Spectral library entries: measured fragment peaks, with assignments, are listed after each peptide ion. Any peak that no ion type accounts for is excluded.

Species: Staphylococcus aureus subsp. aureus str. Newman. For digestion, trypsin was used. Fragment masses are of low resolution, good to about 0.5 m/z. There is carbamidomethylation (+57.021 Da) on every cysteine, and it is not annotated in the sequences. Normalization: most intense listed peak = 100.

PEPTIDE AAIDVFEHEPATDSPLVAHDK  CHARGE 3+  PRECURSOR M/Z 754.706
371.21;6 b4,390.33;18 y7^2,399.24;7 y3,433.83;18 y8^2,470.25;24 y4 or b5
532.79;6 y10-18^2,699.03;16 b13^2,707.59;61 y19^3,779.49;53 y7,823.64;18 y15^2
866.50;22 y8,867.60;12 y8+i,888.03;24 b17-18^2 or y16-18^2,897.23;69 y16^2 or b17^2,946.78;32 y17^2
981.56;20 y9,995.17;24 y18-18^2,1001.36;13 b19^2,1004.26;100 y18^2,1012.42;20 b9
1051.73;12 y19-18^2,1058.60;13 b20^2,1060.87;32 y19^2,1082.55;12 y10,1083.65;6 y10+i
1180.60;17 b11,1181.58;7 b11+i,1250.72;14 y12,1251.73;6 y12+i,1263.73;5 b12-18
1483.81;7 b14,1484.85;5 b14+i
How sure: 99%

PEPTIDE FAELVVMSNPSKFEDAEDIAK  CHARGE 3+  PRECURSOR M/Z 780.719
348.22;6 b3,446.37;3 y4,461.25;10 b4,532.38;6 a5,542.37;5 b5-18
560.29;35 b5,561.24;5 b5+i,575.28;8 y5,583.48;9 y10^2,646.36;21 y6
659.35;17 b6,675.54;20 y12^2,726.17;13 b13^2,732.50;38 y13^2,761.40;62 y7
762.55;26 y7+i,841.65;51 y15^2,847.96;16 b15^2,890.86;100 y16^2,940.76;91 y17^2
991.56;6 b9,997.34;31 y18^2,1061.85;64 y19^2 or b19^2,1097.81;31 b20^2,1175.73;6 b11
1450.85;5 b13
How sure: 99%

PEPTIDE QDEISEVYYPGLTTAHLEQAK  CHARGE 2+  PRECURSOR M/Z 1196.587
469.19;4 b4-17,588.40;1 y5,684.37;2 b6-18,685.41;3 b6-17,725.52;4 y6
783.48;4 b7-18,784.40;15 b7-17,785.39;3 b7-17+i,796.50;3 y7,801.46;1 b7
846.03;2 y15^2,897.54;5 y8,946.53;7 b8-18,947.57;11 b8-17,948.55;1 b8-17+i
954.25;5 y17^2,964.57;3 b8,998.60;10 y9,999.72;2 y9+i,1010.82;4 y18^2
1075.12;5 y19^2,1109.56;12 b9-18,1127.56;6 b9,1168.73;5 y11,1169.81;3 y11+i
1247.71;4 y12-18,1265.78;100 y12,1266.80;42 y12+i,1428.85;29 y13,1429.84;15 y13+i
1591.97;23 y14,1593.01;13 y14+i,1690.95;9 y15,1692.08;4 y15+i,1907.04;3 y17
1908.02;4 y17+i
How sure: 85%
Could also be: QDEISEVYYPGLTATHLEQAK (prob. 15%)

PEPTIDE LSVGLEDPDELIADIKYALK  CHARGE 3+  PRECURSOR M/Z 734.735
616.03;5 y16^3,668.14;42 y18^3 or b13-18^2,745.09;15 y13^2,802.77;28 y14^2,858.10;10 y15-18^2
867.10;52 y15^2,921.51;3 y8,923.69;25 y16^2,952.20;100 y17^2,1001.81;26 y18^2
1045.24;5 y19^2
How sure: 99%

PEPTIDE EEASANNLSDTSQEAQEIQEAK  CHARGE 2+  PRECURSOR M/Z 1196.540
458.32;9 y4-17,475.30;21 y4,588.39;19 y5,699.35;11 b7-17,717.51;27 y6
811.43;21 b8-18,828.58;10 y7-17,845.53;24 y7,846.65;11 y7+i,899.48;6 b9-17
916.52;49 b9 or y8,979.75;10 y18-18^2,1032.13;20 y19^2,1045.67;28 y9,1046.67;12 y9+i
1067.75;20 y20^2,1173.76;40 y10,1174.85;18 y10+i,1260.74;43 y11,1261.73;23 y11+i
1330.67;7 b13-17,1361.89;21 y12,1362.87;11 y12+i,1458.81;14 y13-18 or b14-18,1476.76;51 y13
1477.82;17 y13+i,1546.81;7 y14-17,1547.89;9 b15,1563.89;100 y14,1564.82;64 y14+i
1658.69;7 b16-17,1676.01;7 b16,1676.87;19 y15,1677.92;18 y15+i,1787.96;7 b17-17
1790.92;8 y16,1900.13;7 b18-18,1905.00;7 y17,1917.99;12 b18,1918.92;6 b18+i
How sure: 99%